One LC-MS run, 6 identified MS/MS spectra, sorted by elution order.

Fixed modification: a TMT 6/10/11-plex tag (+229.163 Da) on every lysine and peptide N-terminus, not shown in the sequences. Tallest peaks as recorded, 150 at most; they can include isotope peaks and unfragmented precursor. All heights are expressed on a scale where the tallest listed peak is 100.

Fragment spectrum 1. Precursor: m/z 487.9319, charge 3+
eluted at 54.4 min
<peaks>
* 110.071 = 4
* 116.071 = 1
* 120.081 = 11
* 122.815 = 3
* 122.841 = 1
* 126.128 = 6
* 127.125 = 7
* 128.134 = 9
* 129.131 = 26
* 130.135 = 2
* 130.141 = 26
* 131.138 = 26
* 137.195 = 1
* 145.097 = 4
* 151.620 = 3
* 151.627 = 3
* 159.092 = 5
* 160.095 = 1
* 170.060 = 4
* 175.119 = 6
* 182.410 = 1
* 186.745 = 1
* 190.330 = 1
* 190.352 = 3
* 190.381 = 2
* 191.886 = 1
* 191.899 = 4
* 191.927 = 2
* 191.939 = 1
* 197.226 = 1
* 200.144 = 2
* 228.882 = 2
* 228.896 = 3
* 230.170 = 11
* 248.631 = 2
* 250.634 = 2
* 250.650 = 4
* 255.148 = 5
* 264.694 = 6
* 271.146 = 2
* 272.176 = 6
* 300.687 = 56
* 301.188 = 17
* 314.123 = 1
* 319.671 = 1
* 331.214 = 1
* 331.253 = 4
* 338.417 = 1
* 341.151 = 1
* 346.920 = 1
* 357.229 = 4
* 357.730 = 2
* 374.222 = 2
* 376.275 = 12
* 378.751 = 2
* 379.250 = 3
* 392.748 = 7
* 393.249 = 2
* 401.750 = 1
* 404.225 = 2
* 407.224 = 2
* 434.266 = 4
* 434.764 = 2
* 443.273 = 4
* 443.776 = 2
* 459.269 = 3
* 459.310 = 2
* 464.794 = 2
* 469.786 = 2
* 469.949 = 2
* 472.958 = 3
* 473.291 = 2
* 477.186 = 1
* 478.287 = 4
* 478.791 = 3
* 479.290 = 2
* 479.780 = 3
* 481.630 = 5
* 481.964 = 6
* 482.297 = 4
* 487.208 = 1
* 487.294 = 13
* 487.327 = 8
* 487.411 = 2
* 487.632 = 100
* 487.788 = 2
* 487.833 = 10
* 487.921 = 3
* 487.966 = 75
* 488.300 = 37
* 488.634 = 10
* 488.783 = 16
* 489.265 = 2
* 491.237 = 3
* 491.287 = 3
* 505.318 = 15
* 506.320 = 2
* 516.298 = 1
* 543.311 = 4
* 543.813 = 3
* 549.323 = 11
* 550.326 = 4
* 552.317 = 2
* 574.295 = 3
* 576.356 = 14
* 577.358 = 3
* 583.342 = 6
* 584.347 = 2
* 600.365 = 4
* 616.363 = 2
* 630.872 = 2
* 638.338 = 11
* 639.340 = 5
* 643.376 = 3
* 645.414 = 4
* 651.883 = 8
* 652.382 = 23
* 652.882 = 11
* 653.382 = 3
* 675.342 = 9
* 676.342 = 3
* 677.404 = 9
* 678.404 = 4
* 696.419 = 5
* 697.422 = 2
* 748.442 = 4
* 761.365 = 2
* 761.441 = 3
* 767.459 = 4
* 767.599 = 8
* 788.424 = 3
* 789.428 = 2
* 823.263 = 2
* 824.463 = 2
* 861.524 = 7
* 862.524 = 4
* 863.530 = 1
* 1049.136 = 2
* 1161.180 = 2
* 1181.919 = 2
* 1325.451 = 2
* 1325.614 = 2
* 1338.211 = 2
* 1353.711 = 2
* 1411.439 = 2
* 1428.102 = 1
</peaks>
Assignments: 175.119: y1 +R; 404.225: y3 +QT; 271.146: y4++ +H; 638.338: y5 +P; 319.671: y5++; 331.214: b1 +T; 478.287: b2 +F; 549.323: b3 +A; 110.071: immonium H; 120.081: immonium F; 230.170: intact tag; 126.128: reporter; 127.125: reporter; 128.134: reporter; 129.131: reporter; 130.135: reporter; 130.141: reporter; 131.138: reporter; 479.290: b2 isotope; 550.326: b3 isotope; 639.340: y5 isotope
Top hit: TFAFQPHQTR
Probability correct: 90%
Theoretical neutral mass: 1460.7727 Da | Mass error: +0.8 ppm | Organism: Lacticaseibacillus rhamnosus
Likely interfering peptide: RVDLATAEK, charge 3, m/z 487.63; its peaks: 376.275: y1; 505.318: y2; 576.356: y3; 600.365: b3; 677.404: y4; 748.442: y5; 861.524: y6

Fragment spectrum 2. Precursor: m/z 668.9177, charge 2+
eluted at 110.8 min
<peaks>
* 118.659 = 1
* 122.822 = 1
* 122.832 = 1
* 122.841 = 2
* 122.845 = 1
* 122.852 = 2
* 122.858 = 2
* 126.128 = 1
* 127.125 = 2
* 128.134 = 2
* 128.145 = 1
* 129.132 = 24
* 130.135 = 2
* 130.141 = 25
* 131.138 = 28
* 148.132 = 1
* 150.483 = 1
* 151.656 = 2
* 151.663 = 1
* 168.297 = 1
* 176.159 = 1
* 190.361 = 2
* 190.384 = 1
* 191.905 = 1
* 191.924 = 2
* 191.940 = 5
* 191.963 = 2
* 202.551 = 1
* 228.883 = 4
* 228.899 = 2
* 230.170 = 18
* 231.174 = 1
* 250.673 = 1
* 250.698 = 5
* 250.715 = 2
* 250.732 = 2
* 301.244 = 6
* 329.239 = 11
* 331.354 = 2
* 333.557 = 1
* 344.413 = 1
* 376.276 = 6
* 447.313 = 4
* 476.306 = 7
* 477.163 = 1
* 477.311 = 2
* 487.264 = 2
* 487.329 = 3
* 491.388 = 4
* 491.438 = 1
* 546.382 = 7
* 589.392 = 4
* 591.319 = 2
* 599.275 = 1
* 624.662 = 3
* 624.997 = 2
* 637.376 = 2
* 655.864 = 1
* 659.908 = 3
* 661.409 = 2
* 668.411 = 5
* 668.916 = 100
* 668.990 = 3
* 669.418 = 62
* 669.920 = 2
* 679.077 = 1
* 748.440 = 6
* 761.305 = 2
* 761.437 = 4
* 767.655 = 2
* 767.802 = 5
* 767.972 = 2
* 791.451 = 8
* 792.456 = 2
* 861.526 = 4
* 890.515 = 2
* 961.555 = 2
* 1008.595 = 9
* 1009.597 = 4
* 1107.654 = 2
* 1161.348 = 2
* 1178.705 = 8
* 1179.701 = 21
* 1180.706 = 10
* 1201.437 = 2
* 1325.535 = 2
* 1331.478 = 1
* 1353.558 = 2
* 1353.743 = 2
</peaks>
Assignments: 376.276: y1 +K; 447.313: y2 +A; 546.382: y3 +V; 661.409: y4 +D; 748.440: y5 +S; 861.526: y6 +L; 1008.595: y7 +F; 329.239: b1 +V; 476.306: b2 +F; 589.392: b3 +L; 791.451: b5 +SD; 890.515: b6 +V; 961.555: b7 +A; 301.244: a1; 659.908: prec-H2O++; 668.916: prec++; 230.170: intact tag; 126.128: reporter; 127.125: reporter; 128.134: reporter; 129.132: reporter; 130.135: reporter; 130.141: reporter; 131.138: reporter; 231.174: intact tag isotope; 477.311: b2 isotope; 669.418: prec++ isotope; 669.920: prec++ 2nd isotope; 792.456: b5 isotope; 1009.597: y7 isotope
Top hit: VFLSDVAK
Probability correct: 99%
Theoretical neutral mass: 1335.8168 Da | Mass error: +3.0 ppm

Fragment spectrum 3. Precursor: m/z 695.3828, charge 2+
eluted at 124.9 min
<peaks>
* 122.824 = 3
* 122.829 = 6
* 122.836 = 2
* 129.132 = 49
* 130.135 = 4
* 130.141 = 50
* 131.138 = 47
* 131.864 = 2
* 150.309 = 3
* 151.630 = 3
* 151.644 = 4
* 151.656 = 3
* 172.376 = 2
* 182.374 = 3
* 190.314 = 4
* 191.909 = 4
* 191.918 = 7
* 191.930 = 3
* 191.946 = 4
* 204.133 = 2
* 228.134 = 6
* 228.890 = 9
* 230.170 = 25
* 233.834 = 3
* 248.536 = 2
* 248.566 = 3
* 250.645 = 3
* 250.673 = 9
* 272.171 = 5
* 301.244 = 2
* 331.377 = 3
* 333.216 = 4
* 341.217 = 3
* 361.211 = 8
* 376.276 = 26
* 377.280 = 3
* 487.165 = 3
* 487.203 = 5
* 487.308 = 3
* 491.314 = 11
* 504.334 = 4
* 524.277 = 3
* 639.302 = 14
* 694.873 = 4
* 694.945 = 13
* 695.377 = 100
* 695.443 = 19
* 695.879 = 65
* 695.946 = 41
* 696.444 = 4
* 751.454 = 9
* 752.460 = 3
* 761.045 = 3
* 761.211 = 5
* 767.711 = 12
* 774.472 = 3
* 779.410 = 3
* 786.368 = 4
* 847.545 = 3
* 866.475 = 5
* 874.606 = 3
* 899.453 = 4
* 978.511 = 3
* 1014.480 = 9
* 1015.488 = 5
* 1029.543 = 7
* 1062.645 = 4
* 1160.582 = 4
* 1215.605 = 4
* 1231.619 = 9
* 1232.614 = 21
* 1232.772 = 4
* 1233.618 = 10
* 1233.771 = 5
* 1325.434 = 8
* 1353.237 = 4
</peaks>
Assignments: 376.276: y1 +K; 751.454: y4 +FLD; 866.475: y5 +D; 1029.543: y6 +Y; 361.211: b1 +M; 524.277: b2 +Y; 639.302: b3 +D; 786.368: b4 +F; 899.453: b5 +L; 1014.480: b6 +D; 333.216: a1; 695.377: prec++; 230.170: intact tag; 129.132: reporter; 130.135: reporter; 130.141: reporter; 131.138: reporter; 377.280: y1 isotope; 695.879: prec++ isotope; 752.460: y4 isotope; 1015.488: b6 isotope
Top hit: MYDFLDK
Probability correct: 99%
Theoretical neutral mass: 1388.7416 Da | Mass error: +6.8 ppm | Organism: Lacticaseibacillus rhamnosus

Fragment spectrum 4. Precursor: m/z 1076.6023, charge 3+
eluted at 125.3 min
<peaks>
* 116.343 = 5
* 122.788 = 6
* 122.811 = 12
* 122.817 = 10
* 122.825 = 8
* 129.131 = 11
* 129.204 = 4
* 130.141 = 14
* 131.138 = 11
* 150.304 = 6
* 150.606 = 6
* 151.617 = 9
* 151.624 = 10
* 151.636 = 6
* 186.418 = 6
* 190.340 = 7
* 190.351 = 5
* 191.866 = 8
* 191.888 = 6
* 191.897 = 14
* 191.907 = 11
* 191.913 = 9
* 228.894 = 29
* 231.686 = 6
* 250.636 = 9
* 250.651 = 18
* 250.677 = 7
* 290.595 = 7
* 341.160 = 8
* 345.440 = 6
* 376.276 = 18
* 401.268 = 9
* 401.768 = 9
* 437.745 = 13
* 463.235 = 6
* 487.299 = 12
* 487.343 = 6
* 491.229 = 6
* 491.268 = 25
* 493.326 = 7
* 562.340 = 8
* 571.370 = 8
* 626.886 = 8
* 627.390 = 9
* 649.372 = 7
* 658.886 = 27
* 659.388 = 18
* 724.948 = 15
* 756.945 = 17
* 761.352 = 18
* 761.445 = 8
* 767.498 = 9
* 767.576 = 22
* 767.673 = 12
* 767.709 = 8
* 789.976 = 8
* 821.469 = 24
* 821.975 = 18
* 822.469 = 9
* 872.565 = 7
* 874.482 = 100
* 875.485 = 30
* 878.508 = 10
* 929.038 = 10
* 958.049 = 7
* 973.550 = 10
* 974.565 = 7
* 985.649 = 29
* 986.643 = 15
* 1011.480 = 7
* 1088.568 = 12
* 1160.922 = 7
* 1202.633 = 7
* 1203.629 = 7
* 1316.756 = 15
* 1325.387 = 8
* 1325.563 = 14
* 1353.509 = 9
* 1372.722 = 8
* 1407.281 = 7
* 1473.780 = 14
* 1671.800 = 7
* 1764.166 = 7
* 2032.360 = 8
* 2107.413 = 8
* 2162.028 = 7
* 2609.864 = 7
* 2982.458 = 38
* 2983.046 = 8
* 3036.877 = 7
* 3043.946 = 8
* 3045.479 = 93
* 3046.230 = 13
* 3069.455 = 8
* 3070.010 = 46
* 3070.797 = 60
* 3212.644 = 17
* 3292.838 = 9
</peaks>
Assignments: 376.276: y1 +K; 562.340: y3 +AD; 649.372: y4 +S; 874.482: y6 +PQ; 437.745: y6++; 973.550: y7 +V; 1088.568: y8 +D; 1202.633: y9 +N; 1372.722: y11 +GL; 1473.780: y12 +T; 401.268: b3++ +VKD; 872.565: b4 +A; 985.649: b5 +L; 493.326: b5++; 1316.756: b8 +PSM(ox); 658.886: b8++; 756.945: b10++ +PV; 821.469: b11++ +E; 129.131: reporter; 130.141: reporter; 131.138: reporter; 401.768: b3++ isotope; 659.388: b8++ isotope; 821.975: b11++ isotope; 822.469: b11++ 2nd isotope; 875.485: y6 isotope; 1203.629: y9 isotope
Top hit: VKDALPSM(ox)PVEITGLNDVPQSADK
Probability correct: 99%
Theoretical neutral mass: 3226.7728 Da | Mass error: +3.8 ppm | Organism: Lacticaseibacillus rhamnosus

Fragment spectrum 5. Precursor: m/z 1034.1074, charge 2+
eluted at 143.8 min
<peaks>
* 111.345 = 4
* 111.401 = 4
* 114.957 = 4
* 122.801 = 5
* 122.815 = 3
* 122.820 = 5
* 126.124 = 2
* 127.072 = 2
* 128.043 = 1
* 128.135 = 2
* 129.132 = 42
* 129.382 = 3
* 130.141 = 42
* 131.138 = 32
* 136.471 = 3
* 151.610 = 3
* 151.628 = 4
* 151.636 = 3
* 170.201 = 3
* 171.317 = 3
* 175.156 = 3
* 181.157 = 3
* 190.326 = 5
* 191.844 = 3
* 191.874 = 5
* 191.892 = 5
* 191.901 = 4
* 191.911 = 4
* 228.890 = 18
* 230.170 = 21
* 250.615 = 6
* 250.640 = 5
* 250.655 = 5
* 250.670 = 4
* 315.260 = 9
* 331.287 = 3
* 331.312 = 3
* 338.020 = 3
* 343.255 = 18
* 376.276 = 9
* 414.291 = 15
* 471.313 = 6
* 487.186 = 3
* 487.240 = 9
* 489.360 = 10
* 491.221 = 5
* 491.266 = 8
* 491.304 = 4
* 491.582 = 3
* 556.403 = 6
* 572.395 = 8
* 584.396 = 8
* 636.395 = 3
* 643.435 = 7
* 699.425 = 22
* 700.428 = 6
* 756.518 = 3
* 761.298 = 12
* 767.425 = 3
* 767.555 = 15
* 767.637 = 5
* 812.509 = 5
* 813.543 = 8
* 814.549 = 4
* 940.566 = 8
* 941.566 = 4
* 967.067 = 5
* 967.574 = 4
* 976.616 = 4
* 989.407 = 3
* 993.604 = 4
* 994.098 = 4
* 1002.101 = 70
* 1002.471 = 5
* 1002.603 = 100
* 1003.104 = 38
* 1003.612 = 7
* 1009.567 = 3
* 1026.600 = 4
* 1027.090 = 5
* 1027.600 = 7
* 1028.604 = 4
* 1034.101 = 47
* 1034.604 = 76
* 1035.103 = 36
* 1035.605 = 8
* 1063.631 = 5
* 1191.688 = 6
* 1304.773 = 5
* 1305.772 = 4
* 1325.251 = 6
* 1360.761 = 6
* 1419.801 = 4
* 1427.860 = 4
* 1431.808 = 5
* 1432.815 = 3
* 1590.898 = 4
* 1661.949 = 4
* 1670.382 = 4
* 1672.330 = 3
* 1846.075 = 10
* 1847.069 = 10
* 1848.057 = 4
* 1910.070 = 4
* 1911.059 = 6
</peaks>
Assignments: 376.276: y1 +K; 489.360: y2 +L; 636.395: y3 +M(ox); 343.255: b1 +I; 414.291: b2 +A; 471.313: b3 +G; 584.396: b4 +I; 699.425: b5 +D; 812.509: b6 +L; 940.566: b7 +Q; 1360.761: b11; 1431.808: b12 +A; 572.395: y3-CH4SO; 643.435: y4-CH4SO; 756.518: y5-CH4SO; 813.543: y6-CH4SO; 1063.631: y8-CH4SO; 1191.688: y9-CH4SO; 1304.773: y10-CH4SO; 1419.801: y11-CH4SO; 315.260: a1; 556.403: a4; 1002.101: prec-CH4SO++; 1034.101: prec++; 230.170: intact tag; 126.124: reporter; 128.135: reporter; 129.132: reporter; 130.141: reporter; 131.138: reporter; 700.428: b5 isotope; 814.549: y6-CH4SO isotope; 941.566: b7 isotope; 1002.603: prec-CH4SO++ isotope; 1003.104: prec-CH4SO++ 2nd isotope; 1003.612: prec-CH4SO++ 3rd isotope; 1034.604: prec++ isotope; 1035.103: prec++ 2nd isotope; 1035.605: prec++ 3rd isotope; 1305.772: y10-CH4SO isotope; 1432.815: b12 isotope
Top hit: IAGIDLQSYGLAM(ox)LK
Probability correct: 99%
Theoretical neutral mass: 2066.1851 Da | Mass error: +7.3 ppm

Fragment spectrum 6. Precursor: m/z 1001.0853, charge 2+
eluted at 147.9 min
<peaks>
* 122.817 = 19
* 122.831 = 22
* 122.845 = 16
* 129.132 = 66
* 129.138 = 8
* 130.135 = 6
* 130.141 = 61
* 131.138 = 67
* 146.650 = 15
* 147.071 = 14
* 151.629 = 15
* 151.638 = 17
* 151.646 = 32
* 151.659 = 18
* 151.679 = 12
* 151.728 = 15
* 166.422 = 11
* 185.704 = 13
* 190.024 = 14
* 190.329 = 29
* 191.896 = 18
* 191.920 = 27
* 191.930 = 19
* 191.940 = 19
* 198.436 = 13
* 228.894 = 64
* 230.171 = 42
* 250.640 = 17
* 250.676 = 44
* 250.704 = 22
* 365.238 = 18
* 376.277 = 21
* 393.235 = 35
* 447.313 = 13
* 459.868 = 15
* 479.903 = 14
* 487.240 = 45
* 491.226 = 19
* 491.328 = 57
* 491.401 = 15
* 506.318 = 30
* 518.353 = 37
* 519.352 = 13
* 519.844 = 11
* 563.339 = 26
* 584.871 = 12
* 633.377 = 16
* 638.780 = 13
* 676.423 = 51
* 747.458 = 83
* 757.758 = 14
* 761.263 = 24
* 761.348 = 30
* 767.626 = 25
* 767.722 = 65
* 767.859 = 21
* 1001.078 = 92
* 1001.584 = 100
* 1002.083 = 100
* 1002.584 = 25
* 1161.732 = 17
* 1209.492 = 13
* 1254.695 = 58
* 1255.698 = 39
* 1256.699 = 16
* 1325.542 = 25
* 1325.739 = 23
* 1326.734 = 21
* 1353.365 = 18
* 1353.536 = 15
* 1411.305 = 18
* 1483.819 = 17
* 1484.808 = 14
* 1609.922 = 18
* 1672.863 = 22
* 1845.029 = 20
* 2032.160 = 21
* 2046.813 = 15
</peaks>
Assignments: 376.277: y1 +K; 447.313: y2 +A; 518.353: y3 +A; 633.377: y4 +D; 1254.695: y9; 1325.739: y10 +A; 393.235: b1 +Y; 506.318: b2 +L; 563.339: b3 +G; 676.423: b4 +L; 747.458: b5 +A; 1483.819: b11; 365.238: a1; 1001.078: prec++; 230.171: intact tag; 129.132: reporter; 129.138: reporter; 130.135: reporter; 130.141: reporter; 131.138: reporter; 519.352: y3 isotope; 1001.584: prec++ isotope; 1002.083: prec++ 2nd isotope; 1002.584: prec++ 3rd isotope; 1255.698: y9 isotope; 1256.699: y9 2nd isotope; 1326.734: y10 isotope
Top hit: YLGLAPFTIYDAAK
Probability correct: 90%
Theoretical neutral mass: 2000.1388 Da | Mass error: +8.6 ppm

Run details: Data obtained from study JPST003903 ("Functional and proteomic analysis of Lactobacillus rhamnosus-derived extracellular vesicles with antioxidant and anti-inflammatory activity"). The origin of the sample is Lacticaseibacillus rhamnosus. Recorded for this sample: strain: BS-Pro-8 (KCTC 15876BP); material: bacterial vesicles (extracellular vesicles and cell-derived vesicles, pooled); method: TMT 6-plex, nano-LC C18, Orbitrap Exploris 480; tmt channels: extracellular vesicles and cell-derived vesicles. Digest: trypsin. For these spectra the fragmentation method was HCD.